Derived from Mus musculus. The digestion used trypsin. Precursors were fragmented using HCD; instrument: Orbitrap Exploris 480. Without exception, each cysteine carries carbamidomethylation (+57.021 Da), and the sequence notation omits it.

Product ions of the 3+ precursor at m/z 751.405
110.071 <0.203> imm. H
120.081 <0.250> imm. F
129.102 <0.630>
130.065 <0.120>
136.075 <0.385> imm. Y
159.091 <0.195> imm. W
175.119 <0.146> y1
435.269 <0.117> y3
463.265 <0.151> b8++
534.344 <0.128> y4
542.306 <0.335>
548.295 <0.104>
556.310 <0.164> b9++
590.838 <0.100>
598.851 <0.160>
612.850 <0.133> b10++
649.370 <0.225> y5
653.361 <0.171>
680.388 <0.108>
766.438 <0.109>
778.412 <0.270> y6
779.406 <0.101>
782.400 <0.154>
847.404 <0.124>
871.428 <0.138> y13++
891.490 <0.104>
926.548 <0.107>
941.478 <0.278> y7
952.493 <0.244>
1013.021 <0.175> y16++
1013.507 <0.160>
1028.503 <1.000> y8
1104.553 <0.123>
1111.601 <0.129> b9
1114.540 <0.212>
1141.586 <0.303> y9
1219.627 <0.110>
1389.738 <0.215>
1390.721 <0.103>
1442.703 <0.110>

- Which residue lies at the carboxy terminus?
  It is arginine (R).

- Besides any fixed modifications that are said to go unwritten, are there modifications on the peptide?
  No modifications to list.

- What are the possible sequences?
  - KVILGHYNWLSYEDVFIR (prob. 99%)

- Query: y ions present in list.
  y1, y3, y4, y5, y6, y7, y8, y9, y13 and y16.

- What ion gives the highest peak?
  For m/z 1028.503, the assignment is y8: the last 8 residues (SYEDVFIR), charge 1+.

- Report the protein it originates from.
  Fatty acid CoA ligase Acsl3 (Acsl3, Q9CZW4), residues 126 to 143.